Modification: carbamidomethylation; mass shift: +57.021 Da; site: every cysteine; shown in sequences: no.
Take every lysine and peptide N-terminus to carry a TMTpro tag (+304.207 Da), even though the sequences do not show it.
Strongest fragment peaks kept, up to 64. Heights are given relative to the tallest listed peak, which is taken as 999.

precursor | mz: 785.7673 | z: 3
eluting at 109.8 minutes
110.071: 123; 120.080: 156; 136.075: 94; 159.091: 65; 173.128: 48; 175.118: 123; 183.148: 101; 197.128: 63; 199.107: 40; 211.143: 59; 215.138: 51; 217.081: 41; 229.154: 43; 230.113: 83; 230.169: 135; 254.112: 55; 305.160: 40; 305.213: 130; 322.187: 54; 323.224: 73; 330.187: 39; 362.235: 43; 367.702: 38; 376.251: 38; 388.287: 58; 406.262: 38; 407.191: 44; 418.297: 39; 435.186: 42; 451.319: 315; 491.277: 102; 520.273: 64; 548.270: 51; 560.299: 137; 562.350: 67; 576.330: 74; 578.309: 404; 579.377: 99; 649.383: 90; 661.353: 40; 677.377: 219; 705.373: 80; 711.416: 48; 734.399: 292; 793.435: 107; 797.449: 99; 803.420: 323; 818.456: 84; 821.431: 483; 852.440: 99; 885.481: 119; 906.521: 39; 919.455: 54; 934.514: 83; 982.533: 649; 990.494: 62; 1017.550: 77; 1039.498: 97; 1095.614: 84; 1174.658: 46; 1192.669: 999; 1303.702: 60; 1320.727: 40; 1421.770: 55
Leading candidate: GESVGSITQPLPSSYLIFR, 99%
Chemical formula: C101[13C]7H172N24[15N]2O32 | Calculated monoisotopic mass: 2354.2807 Da | Error: -0.2 ppm | Bonds covered: 15 of 18 | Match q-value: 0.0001 | From protein: Oxysterol-binding protein-related protein 5 (Osbpl5, Q9ER64) | Protein positions: 206-224 | Precursor neutral mass: 2354.280 Da
Explained peaks: 1192.669 y10 | 982.533 y8 | 821.431 b6 | 578.309 b3 | 803.420 b6-H2O | 734.399 b5 | 677.377 b4 | 120.080 F immonium | 560.299 b3-H2O | 305.213 tag ion | 175.118 y1 | 885.481 y7 | 793.435 a6 | 491.277 b2 | 183.148 int(PL-CO) | 136.075 Y immonium | 649.383 a4 | 1095.614 y9 | 230.113 int(TQ) | 934.514 b7 | 1017.550 b8-H2O | 197.128 int(IT-H2O) | 1303.702 y11-NH3 | 211.143 int(PL) | 1421.770 y12 | 322.187 y2 | 215.138 int(IT) | 548.270 int(PSSYL) | 711.416 y5 | 1174.658 y10-H2O | 362.235 b1 | 435.186 int(PSSY) | 217.081 int(ES) | 661.353 int(PSSYLI) | 305.160 y2-NH3 | 1320.727 y11 | 906.521 a7

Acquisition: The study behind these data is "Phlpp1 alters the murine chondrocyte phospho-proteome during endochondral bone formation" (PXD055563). The material is from Mus musculus. Recorded for this sample: material: chondrocytes; extract: total protein (unenriched); fraction: 10. Proteins were cut into peptides with trypsin. The instrument was Orbitrap Fusion Lumos.